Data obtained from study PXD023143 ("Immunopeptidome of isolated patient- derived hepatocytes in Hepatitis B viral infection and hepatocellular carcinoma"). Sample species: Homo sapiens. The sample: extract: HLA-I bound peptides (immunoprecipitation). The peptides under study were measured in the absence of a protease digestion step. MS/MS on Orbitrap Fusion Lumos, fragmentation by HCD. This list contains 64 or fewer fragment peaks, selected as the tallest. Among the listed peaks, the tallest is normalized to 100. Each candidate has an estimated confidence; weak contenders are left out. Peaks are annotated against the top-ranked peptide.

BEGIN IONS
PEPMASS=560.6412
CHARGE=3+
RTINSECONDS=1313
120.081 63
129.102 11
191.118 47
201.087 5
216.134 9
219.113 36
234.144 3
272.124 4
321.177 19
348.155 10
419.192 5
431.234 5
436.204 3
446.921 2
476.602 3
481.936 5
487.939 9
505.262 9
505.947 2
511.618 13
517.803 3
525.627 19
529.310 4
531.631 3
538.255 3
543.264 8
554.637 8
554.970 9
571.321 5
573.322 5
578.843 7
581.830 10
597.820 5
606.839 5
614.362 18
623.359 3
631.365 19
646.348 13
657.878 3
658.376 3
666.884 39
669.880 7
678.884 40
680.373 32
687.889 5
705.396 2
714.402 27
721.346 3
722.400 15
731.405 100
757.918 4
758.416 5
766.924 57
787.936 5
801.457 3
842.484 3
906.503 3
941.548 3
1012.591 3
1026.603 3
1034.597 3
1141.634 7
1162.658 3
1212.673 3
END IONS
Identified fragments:
- imm F, 120.08
- a2+, 191.12
- int. AE, 201.09
- y2-H2O+, 216.13
- b2+, 219.11
- y2+, 234.14
- int. AEA, 272.12
- y3+, 321.18
- b3+, 348.16
- b4+, 419.19
- y4+, 436.20
- y13+++, 487.94
- y14+++, 511.62
- y9++, 517.80
- p-H2O+++, 554.64
- p-NH3+++, 554.97
- b10++, 573.32
- y10++, 581.83
- y11++, 631.37
- y12-H2O++, 657.88
- y12-NH3++, 658.38
- y12++, 666.88
- b12++, 680.37
- y13-H2O++, 722.40
- y13++, 731.41
- y14-H2O++, 757.92
- y14-NH3++, 758.42
- y14++, 766.92
- b14++, 787.94
- y7-H2O+, 801.46
- y8+, 906.50
- y9+, 1034.60
- y10+, 1162.66
Peptide: FAEAVQKSRKVDSKS
Estimated confidence: 0.99
Could also be: nothing close
Mods: none
Intensity explained: 70%
Backbone bonds with an ion: 12 of 14
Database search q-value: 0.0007
Stretches of unproven order: S8-K10